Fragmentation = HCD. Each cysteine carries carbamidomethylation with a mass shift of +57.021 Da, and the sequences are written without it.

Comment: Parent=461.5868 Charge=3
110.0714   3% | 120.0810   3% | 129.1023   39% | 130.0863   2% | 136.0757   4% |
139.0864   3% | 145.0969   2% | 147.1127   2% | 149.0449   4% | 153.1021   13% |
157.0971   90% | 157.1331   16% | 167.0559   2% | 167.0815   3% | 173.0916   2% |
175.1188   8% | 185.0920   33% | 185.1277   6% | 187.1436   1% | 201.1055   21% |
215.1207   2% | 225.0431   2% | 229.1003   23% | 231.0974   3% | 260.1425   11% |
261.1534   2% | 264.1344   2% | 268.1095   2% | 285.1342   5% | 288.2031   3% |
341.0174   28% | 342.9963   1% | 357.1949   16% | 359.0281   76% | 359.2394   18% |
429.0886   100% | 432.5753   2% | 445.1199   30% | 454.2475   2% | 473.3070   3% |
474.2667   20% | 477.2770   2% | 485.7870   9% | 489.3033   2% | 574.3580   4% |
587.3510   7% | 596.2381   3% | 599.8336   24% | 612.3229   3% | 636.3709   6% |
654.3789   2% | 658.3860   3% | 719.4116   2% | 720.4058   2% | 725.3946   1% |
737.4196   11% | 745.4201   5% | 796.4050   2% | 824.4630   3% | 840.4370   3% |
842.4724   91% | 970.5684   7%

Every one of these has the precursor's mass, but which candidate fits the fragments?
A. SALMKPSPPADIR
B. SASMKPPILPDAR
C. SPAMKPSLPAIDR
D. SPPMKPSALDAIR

SPPMKPSALDAIR, option D.

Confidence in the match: 0.99
Peak identities:
| m/z | ion |
|---|---|
| 842.4724 | y(8) |
| 157.0971 | a(2) |
| 185.0920 | b(2) |
| 599.8336 | y(11)(2+) |
| 229.1003 | int. PM |
| 201.1055 | int. PM-CO |
| 474.2667 | y(4) |
| 359.2394 | y(3) |
| 357.1949 | int. PMK |
| 157.1331 | int. AL-CO |
| 260.1425 | int. MK |
| 485.7870 | y(9)(2+) |
| 175.1188 | y(1) |
| 970.5684 | y(9) |
| 587.3510 | y(5) |
| 185.1277 | int. AL |
| 745.4201 | y(7) |
| 824.4630 | y(8)-H2O |
| 288.2031 | y(2) |
| 167.0815 | b(2)-H2O |
| 658.3860 | y(6) |
| 454.2475 | int. PPMK |
| 796.4050 | b(8) |
| 477.2770 | y(9)-NH3(2+) |
| 432.5753 | y(12)(3+) |
| 264.1344 | b(3)-H2O |